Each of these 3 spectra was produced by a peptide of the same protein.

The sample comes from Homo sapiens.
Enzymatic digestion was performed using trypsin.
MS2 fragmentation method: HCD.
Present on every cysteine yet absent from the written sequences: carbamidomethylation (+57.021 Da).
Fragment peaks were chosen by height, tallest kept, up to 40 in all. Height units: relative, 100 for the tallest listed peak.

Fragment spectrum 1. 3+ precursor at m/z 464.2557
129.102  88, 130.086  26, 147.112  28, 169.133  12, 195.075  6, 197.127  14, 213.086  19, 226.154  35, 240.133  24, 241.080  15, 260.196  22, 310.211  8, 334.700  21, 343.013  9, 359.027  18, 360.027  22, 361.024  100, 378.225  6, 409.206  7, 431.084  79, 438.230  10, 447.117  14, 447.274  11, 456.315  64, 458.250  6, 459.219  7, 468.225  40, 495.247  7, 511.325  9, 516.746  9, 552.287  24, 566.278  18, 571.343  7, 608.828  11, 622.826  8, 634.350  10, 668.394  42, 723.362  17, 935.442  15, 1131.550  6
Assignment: (-17.03)-QEEKPKPDPVLK (confidence 0.99)
Assigned peaks: 147.112 -> y(1), 260.196 -> y(2), 456.315 -> y(4), 571.343 -> y(5), 668.394 -> y(6), 334.700 -> y(6)^2+, 447.274 -> y(8)^2+, 511.325 -> y(9)^2+, 241.080 -> b(2), 723.362 -> b(6), 935.442 -> b(8), 468.225 -> b(8)^2+, 516.746 -> b(9)^2+, 622.826 -> b(11)^2+, 129.102 -> y(1)-18, 130.086 -> y(1)-17, 459.219 -> b(8)-18^2+, 213.086 -> a(2), 458.250 -> prec-18^3+, 169.133 -> internal-PV-28, 197.127 -> internal-PV, 226.154 -> internal-KP, 310.211 -> internal-PVL, 409.206 -> internal-PDPV, 438.230 -> internal-PKPD, 634.350 -> internal-PKPDPV

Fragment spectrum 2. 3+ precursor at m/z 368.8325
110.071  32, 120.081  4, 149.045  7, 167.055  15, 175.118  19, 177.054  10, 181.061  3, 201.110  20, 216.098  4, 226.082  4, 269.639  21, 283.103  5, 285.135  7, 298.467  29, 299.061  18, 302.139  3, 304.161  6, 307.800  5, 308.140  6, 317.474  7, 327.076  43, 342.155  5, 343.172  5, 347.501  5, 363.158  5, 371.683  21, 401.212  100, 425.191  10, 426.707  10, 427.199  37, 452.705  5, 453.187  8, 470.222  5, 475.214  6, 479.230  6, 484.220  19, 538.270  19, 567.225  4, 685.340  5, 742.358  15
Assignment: M(+15.99)SQGFHPER (confidence 0.99)
Assigned peaks: 175.118 -> y(1), 304.161 -> y(2), 401.212 -> y(3), 201.110 -> y(3)^2+, 538.270 -> y(4), 269.639 -> y(4)^2+, 685.340 -> y(5), 343.172 -> y(5)^2+, 742.358 -> y(6), 371.683 -> y(6)^2+, 479.230 -> y(8)^2+, 567.225 -> b(5), 426.707 -> y(7)-18^2+, 427.199 -> y(7)-17^2+, 470.222 -> y(8)-18^2+, 347.501 -> prec-64^3+, 363.158 -> prec-17^3+, 216.098 -> internal-SQ, 285.135 -> internal-FH, 342.155 -> internal-GFH, 110.071 -> H immonium, 120.081 -> F immonium

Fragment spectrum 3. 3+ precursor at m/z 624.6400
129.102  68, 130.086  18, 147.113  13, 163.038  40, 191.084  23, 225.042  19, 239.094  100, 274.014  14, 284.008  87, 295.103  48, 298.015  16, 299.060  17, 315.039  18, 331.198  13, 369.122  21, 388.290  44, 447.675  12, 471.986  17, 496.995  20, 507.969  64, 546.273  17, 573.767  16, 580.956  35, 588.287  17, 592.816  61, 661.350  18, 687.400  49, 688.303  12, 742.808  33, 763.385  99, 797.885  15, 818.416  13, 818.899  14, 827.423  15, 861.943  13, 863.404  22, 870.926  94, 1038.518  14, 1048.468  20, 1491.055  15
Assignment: MSQGFHPERDPSDLKK (confidence 0.99)
Assigned peaks: 147.113 -> y(1), 388.290 -> y(3), 687.400 -> y(6), 592.816 -> y(10)^2+, 661.350 -> y(11)^2+, 763.385 -> y(13)^2+, 827.423 -> y(14)^2+, 870.926 -> y(15)^2+, 580.956 -> y(15)^3+, 742.808 -> b(13)^2+, 863.404 -> b(15)^2+, 129.102 -> y(1)-18, 130.086 -> y(1)-17, 818.416 -> y(14)-18^2+, 818.899 -> y(14)-17^2+, 861.943 -> y(15)-18^2+, 191.084 -> a(2)

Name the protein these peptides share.
Eukaryotic translation initiation factor 4 gamma 3 (EIF4G3, O43432).